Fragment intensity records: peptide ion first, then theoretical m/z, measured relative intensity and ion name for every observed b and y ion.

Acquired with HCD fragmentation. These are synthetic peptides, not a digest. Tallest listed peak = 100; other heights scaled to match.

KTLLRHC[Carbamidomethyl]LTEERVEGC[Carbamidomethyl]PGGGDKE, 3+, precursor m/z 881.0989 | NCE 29
148.0604 8 y(1)
276.1554 34 y(2)
391.1823 7 y(3)
448.2038 8 y(4)
505.2253 10 y(5)
612.4191 6 b(5)
630.7855 8 y(12) 2+
659.2995 43 y(7)
695.3068 23 y(13) 2+
769.4170 9 b(12) 2+
883.4725 28 b(14) 2+
911.9833 17 b(15) 2+
991.9986 25 b(16) 2+
1069.0356 19 b(18) 2+
1097.5464 32 b(19) 2+
1104.4626 7 y(11)
1126.0571 28 b(20) 2+
1183.5707 100 b(21) 2+
1252.6831 9 b(10)

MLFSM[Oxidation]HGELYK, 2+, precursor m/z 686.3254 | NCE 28
147.1128 36 y(1)
245.1318 50 b(2)
310.1761 24 y(2)
392.2002 11 b(3)
423.2602 9 y(3)
490.7289 19 y(8) 2+
552.3028 12 y(4)
564.2631 100 y(9) 2+
609.3243 18 y(5)
620.8052 30 y(10) 2+
746.3832 29 y(6)
763.3266 9 b(6)
893.4186 15 y(7)
949.3906 20 b(8)
980.4506 45 y(8)
1062.4747 25 b(9)
1127.5190 65 y(9)

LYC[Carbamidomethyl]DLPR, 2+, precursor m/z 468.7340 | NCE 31
175.1190 5 y(1)
272.1717 11 y(2)
277.1547 7 b(2)
330.6603 5 y(5) 2+
385.2558 27 y(3)
412.1920 6 y(6) 2+
437.1853 1 b(3)
500.2827 24 y(4)
552.2123 1 b(4)
660.3134 100 y(5)
823.3767 33 y(6)

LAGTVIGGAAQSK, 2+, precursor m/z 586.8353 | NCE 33
147.1128 4 y(1)
185.1284 27 b(2)
234.1448 11 y(2)
242.1499 12 b(3)
343.1976 13 b(4)
362.2034 12 y(3)
366.2060 1 y(8) 2+
433.2405 14 y(4)
442.2660 10 b(5)
504.2776 6 y(5)
561.2991 17 y(6)
618.3206 100 y(7)
731.4046 95 y(8)
830.4730 30 y(9)
931.5208 6 y(10)
988.5422 31 y(11)
1059.5793 9 y(12)

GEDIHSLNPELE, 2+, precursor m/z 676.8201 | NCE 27
148.0604 22 y(1)
187.0713 4 b(2)
261.1445 65 y(2)
302.0983 3 b(3)
390.1871 1 y(3)
415.1823 1 b(4)
433.7038 5 b(8) 2+
482.2302 21 b(9) 2+
487.2399 46 y(4)
546.7515 53 b(10) 2+
552.2413 10 b(5)
601.2828 3 y(5)
603.2935 28 b(11) 2+
639.2733 7 b(6)
752.3574 17 b(7)
801.3989 1 y(7)
866.4003 100 b(8)
938.4578 2 y(8)
963.4531 3 b(9)
1051.5419 1 y(9)
1092.4956 76 b(10)
1166.5688 1 y(10)
1205.5797 8 b(11)

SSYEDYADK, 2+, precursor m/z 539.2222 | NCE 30
147.1128 10 y(1)
175.0713 40 b(2)
262.1397 20 y(2)
333.1768 19 y(3)
338.1347 3 b(3)
452.1902 26 y(7) 2+
467.1772 2 b(4)
495.7062 3 y(8) 2+
496.2402 29 y(4)
582.2042 1 b(5)
611.2672 59 y(5)
740.3098 98 y(6)
903.3730 100 y(7)
990.4051 13 y(8)

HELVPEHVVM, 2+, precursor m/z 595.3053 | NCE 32
150.0583 3 y(1)
249.1267 5 y(2)
267.1088 20 b(2)
380.1928 10 b(3)
421.7114 100 b(7) 2+
471.2456 21 b(8) 2+
479.2613 20 b(4)
485.2541 3 y(4)
520.7798 6 b(9) 2+
576.3140 5 b(5)
705.3566 40 b(6)
711.3494 8 y(6)
810.4178 2 y(7)
842.4155 9 b(7)
923.5019 2 y(8)
1052.5444 2 y(9)

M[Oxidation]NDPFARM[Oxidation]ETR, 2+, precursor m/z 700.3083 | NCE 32
175.1190 10 y(1)
262.0856 4 b(2)
276.1666 39 y(2)
377.1125 6 b(3)
512.2557 100 y(8) 2+
552.2446 2 y(4)
569.7691 1 y(9) 2+
626.7906 1 y(10) 2+
848.3719 1 b(7)
1124.4500 3 b(9)

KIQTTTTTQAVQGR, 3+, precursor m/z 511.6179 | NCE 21
175.1190 1 y(1)
180.6031 1 y(3) 2+
230.1373 9 y(4) 2+
232.1404 15 y(2)
242.1863 2 b(2)
265.6559 7 y(5) 2+
286.6738 1 b(5) 2+
329.6852 17 y(6) 2+
337.1976 1 b(6) 2+
360.1990 41 y(3)
370.2449 8 b(3)
380.2090 20 y(7) 2+
387.7214 2 b(7) 2+
430.7329 5 y(8) 2+
438.2453 6 b(8) 2+
459.2674 73 y(4)
471.2926 3 b(4)
481.2567 3 y(9) 2+
502.2746 19 b(9) 2+
530.3045 100 y(5)
531.7805 1 y(10) 2+
537.7931 37 b(10) 2+
572.3402 7 b(5)
582.3044 2 y(11) 2+
587.3273 6 b(11) 2+
646.3337 1 y(12) 2+
651.3566 1 b(12) 2+
658.3631 49 y(6)
673.3879 12 b(6)
702.8757 1 y(13) 2+
759.4108 10 y(7)
774.4356 25 b(7)
860.4584 2 y(8)
875.4833 15 b(8)
961.5061 1 y(9)
1003.5419 7 b(9)
1074.5790 7 b(10)
1173.6473 1 b(11)

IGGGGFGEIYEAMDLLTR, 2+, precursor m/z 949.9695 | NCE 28
175.1190 13 y(1)
276.1666 8 y(2)
389.2507 10 y(3)
489.2456 11 b(6)
502.3347 13 y(4)
675.3097 27 b(8)
748.4022 24 y(6)
788.3937 27 b(9)
819.4393 48 y(7)
948.4819 44 y(8)
1111.5452 100 y(9)
1224.6293 59 y(10)
1353.6719 8 y(11)
1410.6934 44 y(12)

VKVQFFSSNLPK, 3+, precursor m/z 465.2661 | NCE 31
147.1128 20 y(1)
228.1707 9 b(2)
244.1656 80 y(2)
301.6867 4 b(5) 2+
323.1819 4 y(6) 2+
327.2391 4 b(3)
357.2496 6 y(3)
396.7162 5 y(7) 2+
455.2976 9 b(4)
471.2926 12 y(4)
558.3246 32 y(5)
602.3661 22 b(5)
645.3566 100 y(6)
647.8613 15 y(11) 2+
792.4250 17 y(7)
939.4935 9 y(8)

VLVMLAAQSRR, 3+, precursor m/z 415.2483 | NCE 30
175.1190 24 y(1)
213.1598 23 b(2)
312.2282 1 b(3)
344.6961 7 y(6) 2+
401.2381 22 y(7) 2+
466.7584 42 y(8) 2+
516.2925 100 y(9) 2+
546.3107 1 y(4)
572.8346 27 y(10) 2+
617.3478 3 y(5)
688.3849 5 y(6)
801.4689 3 y(7)
932.5095 1 y(8)